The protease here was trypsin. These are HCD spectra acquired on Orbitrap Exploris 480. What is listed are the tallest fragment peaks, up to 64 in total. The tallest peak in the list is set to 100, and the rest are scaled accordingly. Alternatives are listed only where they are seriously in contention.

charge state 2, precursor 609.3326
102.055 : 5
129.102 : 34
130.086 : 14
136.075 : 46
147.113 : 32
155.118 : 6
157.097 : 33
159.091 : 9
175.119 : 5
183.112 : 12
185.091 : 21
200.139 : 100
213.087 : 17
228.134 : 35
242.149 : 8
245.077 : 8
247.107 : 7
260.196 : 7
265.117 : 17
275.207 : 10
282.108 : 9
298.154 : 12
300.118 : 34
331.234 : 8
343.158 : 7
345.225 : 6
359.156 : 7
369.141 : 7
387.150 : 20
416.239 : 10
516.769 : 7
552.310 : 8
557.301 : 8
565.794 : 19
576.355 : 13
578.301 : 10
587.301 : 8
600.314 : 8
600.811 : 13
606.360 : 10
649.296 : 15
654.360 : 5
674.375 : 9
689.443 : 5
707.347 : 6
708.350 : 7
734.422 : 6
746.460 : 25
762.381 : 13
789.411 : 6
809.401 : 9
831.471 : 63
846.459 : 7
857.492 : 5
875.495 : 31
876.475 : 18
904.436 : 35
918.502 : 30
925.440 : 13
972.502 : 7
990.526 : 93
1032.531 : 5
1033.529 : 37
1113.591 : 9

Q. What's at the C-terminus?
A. Lysine (K).

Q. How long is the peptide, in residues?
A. The peptide has 11 residues.

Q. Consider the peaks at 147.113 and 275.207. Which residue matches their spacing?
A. The match is lysine (K): gap 128.094, residue mass 128.095.

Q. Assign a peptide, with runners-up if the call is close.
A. NLDEGLGMIKK
Confidence: 99%

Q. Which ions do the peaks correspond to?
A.
102.055: E immonium
129.102: y1-H2O
130.086: y1-NH3
147.113: y1
200.139: a2
228.134: b2
275.207: y2
343.158: b3
345.225: y6++
552.310: y10++
576.355: y5
600.811: precursor-NH3++
689.443: y6
746.460: y7
857.492: y8-H2O
875.495: y8
925.440: b9-H2O
972.502: y9-H2O
990.526: y9
Likely also present: SPDSPQFQALK, charge 2, m/z 609.31; its peaks: b2 185.091, y2 260.196, b3 300.118, y3 331.234, b4 387.150, y5 606.360, y6 734.422, y7 831.471, y8 918.502, y9 1033.529